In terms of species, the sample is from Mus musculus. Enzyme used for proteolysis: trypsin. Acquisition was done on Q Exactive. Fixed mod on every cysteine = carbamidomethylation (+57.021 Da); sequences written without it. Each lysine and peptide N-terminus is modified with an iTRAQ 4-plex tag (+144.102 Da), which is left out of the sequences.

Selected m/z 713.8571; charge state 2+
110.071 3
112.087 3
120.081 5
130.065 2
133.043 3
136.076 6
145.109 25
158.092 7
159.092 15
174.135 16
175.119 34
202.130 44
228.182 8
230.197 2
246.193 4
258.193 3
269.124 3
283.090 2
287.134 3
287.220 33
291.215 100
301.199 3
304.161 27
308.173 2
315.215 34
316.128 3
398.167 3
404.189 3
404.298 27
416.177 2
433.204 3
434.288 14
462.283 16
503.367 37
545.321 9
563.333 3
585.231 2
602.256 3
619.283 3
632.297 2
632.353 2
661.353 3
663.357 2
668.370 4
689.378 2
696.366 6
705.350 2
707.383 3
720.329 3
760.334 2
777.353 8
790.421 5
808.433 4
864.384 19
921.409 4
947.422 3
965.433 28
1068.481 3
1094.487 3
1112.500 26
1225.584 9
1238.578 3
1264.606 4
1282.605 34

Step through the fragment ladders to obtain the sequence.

The neutral mass calculated from the precursor m/z 713.8571 and charge 2+ is 1425.700 Da.

Beginning at water plus a proton (19.018), read the y ions from the C-terminus:
y1 175.119: +156.101 = R
y2 304.161: +129.042 = E
y3 433.204: +129.043 = E
y4 619.283: +186.079 = W
y5 720.329: +101.046 = T
y6 777.353: +57.024 = G
y7 864.384: +87.031 = S
y8 965.433: +101.049 = T
y9 1112.500: +147.067 = F
y10 1225.584: +113.084 = L/I
Difference between MH+ and the last y ion: 201.12 = G with the terminal +144.10

Take a proton (1.007) as the start and read the b series from the N-terminus:
b1 202.130: +201.123 = G with the terminal +144.10
b2 315.215: +113.085 = L/I
b3 462.283: +147.068 = F
b4 563.333: +101.050 = T
b6 707.383: +144.050 = a gap consistent with G + S
b7 808.433: +101.050 = T

Matched to GIFTSGTWEER, 1425.701 Da calc. The ladders do not distinguish L from I.

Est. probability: 99%
Peak identities:
112.087 immonium R-NH3
120.081 immonium F
145.109 cleaved tag
158.092 y1-NH3
159.092 immonium W
174.135 a1
175.119 y1
202.130 b1
287.134 y2-NH3
287.220 a2
304.161 y2
315.215 b2
316.128 int(WE)
416.177 y3-NH3
433.204 y3
434.288 a3
462.283 b3
545.321 b4-H2O
563.333 b4
602.256 y4-NH3
619.283 y4
632.353 b5-H2O
689.378 b6-H2O
705.350 prec-NH3++
707.383 b6
720.329 y5
777.353 y6
790.421 b7-H2O
808.433 b7
864.384 y7
947.422 y8-H2O
965.433 y8
1094.487 y9-H2O
1112.500 y9
1225.584 y10